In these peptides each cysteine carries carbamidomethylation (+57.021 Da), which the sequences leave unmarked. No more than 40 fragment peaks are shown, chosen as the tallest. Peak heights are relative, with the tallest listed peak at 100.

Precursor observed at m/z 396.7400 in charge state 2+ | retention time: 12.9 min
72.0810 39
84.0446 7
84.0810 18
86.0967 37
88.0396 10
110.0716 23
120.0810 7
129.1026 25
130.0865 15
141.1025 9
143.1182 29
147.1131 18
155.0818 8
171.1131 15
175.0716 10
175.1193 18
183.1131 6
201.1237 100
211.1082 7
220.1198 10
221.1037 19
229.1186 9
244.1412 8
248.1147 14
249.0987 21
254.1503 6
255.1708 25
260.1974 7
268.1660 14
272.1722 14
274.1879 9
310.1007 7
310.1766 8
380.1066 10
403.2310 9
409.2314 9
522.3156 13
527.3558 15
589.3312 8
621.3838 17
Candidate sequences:
#1 QHPGILK | 0.90
Mods: none | Theoretical neutral mass: 791.4654 Da | Precursor error: +0.1 ppm | Bond coverage: 3 of 6 | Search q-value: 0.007 | Protein's organism: Homo sapiens
Peak annotations: 147.1131 [y1] | 260.1974 [y2] | 527.3558 [y5] | 129.1026 [y1-18] | 130.0865 [y1-17] | 248.1147 [b2-18] | 249.0987 [b2-17] | 268.1660 [int PGI] | 84.0446 [immonium Q-17] | 84.0810 [immonium K-17] | 86.0967 [immonium L/I] | 110.0716 [immonium H]

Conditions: This one is from Homo sapiens. Recorded for this sample: material: cell lysate affinity pull-down; extract: anti-HA pull-down. Protein cleavage by trypsin. Instrument = Orbitrap Fusion Lumos; fragmentation = HCD.